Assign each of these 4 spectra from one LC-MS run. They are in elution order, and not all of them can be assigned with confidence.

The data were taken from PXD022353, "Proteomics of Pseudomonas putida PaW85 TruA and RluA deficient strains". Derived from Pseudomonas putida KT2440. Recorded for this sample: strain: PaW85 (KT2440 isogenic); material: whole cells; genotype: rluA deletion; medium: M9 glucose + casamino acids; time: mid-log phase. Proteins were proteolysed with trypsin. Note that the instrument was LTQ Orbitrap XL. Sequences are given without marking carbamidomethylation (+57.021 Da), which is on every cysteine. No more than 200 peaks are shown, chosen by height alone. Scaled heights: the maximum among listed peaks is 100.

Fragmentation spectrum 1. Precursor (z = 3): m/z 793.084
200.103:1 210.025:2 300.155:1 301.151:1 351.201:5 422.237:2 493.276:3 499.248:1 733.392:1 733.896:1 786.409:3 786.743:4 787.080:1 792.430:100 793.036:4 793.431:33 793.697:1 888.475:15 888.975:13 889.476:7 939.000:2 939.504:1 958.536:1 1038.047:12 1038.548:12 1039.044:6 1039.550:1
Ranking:
1. QATPTTPAAAPTVPGRAPAAASGASR picked at isotope +2 [low, 60%]
Matched peaks:
m/z 200.103: b2
m/z 300.155: internal TPT
m/z 301.151: b3
m/z 499.248: b5
m/z 733.392: y16 2+
m/z 733.896: y16 2+ isotope
m/z 786.409: precursor-H2O 3+
m/z 786.743: precursor-H2O 3+ isotope
m/z 787.080: precursor-H2O 3+ 2nd isotope
m/z 888.475: y20 2+
m/z 888.975: y20 2+ isotope
m/z 889.476: y20 2+ 2nd isotope
m/z 939.000: y21 2+
m/z 939.504: y21 2+ isotope
m/z 1038.047: y23 2+
m/z 1038.548: y23 2+ isotope
m/z 1039.044: y23 2+ 2nd isotope
m/z 1039.550: y23 2+ 3rd isotope

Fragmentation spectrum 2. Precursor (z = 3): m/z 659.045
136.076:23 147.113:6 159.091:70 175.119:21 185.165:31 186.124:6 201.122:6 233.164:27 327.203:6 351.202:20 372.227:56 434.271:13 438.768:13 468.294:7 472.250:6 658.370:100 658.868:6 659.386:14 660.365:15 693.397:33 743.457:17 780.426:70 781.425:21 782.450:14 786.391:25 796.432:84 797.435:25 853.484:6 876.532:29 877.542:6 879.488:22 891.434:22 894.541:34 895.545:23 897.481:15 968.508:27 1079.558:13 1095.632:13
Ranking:
1. RPKEASILAEVSGTIAFGK picked at isotope +1 [high, 90%]
Chemical formula: C88H148N24O27
Calculated mass: 1973.0946 Da
Matched peaks:
m/z 147.113: y1
m/z 186.124: y2-H2O
m/z 351.202: y3
m/z 693.397: y7
m/z 780.426: y8
m/z 781.425: y8 isotope
m/z 782.450: b7
m/z 879.488: y9
m/z 1079.558: y11
m/z 1095.632: b10
Likely interfering peptide: ERLLPLATIATPNLPEAR, 3+, precursor 659.05. Ions: y1 175.119, y4 472.250, y7 796.432, b8 894.541, y8 897.481

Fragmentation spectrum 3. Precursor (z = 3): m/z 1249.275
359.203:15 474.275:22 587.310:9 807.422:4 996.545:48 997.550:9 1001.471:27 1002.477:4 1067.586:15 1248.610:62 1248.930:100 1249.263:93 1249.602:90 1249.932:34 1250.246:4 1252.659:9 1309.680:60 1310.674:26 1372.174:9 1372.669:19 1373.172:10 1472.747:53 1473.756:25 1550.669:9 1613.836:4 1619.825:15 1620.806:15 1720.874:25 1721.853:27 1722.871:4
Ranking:
1. VRVINDVSEMDKVQPGDVLVSDMTDPDWEPVMK picked at isotope +2 [low, 60%]
Matched peaks:
m/z 474.275: y4
m/z 807.422: b14 2+
m/z 1001.471: y8
m/z 1002.477: y8 isotope
m/z 1248.610: precursor 3+
m/z 1372.174: b25 2+
m/z 1372.669: b25 2+ isotope
m/z 1373.172: b25 2+ 2nd isotope
m/z 1613.836: b14

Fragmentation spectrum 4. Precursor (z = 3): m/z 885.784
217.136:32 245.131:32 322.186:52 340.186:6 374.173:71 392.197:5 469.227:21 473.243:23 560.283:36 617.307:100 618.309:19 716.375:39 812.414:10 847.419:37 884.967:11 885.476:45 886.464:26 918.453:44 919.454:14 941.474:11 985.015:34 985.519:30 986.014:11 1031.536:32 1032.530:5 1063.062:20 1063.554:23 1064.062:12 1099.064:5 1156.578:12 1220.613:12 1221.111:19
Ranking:
1. MIEVPEIEPIEEGGVIAMVGPAGMGK picked at isotope +2 [high, 85%]
Chemical formula: C116H193N27O37S3
Calculated mass: 2652.3213 Da
Matched peaks:
m/z 217.136: a2
m/z 245.131: b2
m/z 340.186: internal PEI
m/z 374.173: b3
m/z 392.197: y4
m/z 469.227: internal PEIE
m/z 473.243: b4
m/z 560.283: y6
m/z 617.307: y7
m/z 618.309: y7 isotope
m/z 716.375: y8
m/z 812.414: b7
m/z 847.419: y9
m/z 918.453: y10
m/z 919.454: y10 isotope
m/z 941.474: b8
m/z 1031.536: y11